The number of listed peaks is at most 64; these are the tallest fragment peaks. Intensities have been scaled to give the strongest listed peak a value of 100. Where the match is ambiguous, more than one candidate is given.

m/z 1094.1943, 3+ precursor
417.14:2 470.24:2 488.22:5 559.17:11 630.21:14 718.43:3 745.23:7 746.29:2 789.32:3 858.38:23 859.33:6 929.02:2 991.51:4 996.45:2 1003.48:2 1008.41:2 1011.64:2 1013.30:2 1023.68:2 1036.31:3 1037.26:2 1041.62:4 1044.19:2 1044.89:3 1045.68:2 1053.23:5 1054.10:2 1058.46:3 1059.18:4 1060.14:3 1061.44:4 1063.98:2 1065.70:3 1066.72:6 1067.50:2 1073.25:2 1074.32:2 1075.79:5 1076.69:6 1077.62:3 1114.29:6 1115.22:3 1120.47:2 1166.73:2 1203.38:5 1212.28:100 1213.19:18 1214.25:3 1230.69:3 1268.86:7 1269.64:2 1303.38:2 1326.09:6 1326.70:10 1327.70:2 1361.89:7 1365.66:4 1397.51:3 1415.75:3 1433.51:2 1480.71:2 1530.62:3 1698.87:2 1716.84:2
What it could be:
#1 [Acetyl]-STDAAAADIPVPQVEATADPVVETTADAAAGDAK (prob. 0.90)
PTMs: acetylation on the N-terminus
Precursor mass error: -0.6 ppm
Matched intensity: 60%
Bonds covered: 14 of 33
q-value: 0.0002
Fragment matches:
y25++	1212.28
b9+	858.38
b7+	630.21
b6+	559.17
y26++	1268.86
y28++	1361.89
b8+	745.23
y23++	1114.29
b9+ 13C	859.33
y27++	1326.09
b5+	488.22
y11+	991.51
y22++	1065.70
y16+	1530.62
y15+	1415.75
y9+	789.32
y8+	718.43
b8+ 13C	746.29
y12+	1120.47
b4+	417.14

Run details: Protease: trypsin. Peptides were fragmented with CID. Fragment tolerance: 0.5 m/z.